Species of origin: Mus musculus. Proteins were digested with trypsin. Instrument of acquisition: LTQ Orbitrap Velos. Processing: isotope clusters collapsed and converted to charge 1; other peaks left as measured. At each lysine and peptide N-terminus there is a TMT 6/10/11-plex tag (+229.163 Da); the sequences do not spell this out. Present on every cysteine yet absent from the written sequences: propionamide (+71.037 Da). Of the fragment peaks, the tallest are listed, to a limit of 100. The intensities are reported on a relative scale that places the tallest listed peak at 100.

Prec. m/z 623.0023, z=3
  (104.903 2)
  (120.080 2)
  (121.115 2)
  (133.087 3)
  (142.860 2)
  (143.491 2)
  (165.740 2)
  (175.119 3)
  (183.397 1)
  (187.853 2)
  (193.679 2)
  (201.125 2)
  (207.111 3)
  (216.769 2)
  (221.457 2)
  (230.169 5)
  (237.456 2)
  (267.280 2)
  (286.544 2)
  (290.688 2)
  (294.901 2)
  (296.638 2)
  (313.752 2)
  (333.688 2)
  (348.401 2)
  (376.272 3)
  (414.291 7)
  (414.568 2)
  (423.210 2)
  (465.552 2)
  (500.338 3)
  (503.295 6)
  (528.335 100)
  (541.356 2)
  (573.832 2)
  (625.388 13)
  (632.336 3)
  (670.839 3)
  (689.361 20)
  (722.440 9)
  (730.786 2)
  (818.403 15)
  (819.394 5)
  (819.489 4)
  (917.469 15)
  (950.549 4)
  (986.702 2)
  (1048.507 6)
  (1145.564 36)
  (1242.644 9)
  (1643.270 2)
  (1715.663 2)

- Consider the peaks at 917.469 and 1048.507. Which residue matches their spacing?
  Taking the difference yields 131.038, in agreement with methionine (M), residue mass 131.040.

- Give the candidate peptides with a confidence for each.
  LANPPPMVEGEGLASR, near certain, 99%

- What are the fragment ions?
  528.335 → b3
1145.564 → y11
689.361 → y7
818.403 → y8
917.469 → y9
625.388 → b4
722.440 → b5
414.291 → b2
1048.507 → y10
503.295 → y5
230.169 → intact tag
819.489 → b6
632.336 → y6
500.338 → a3
175.119 → y1
423.210 → int PPPM

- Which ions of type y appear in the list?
  y1, y5, y6, y7, y8, y9, y10 and y11.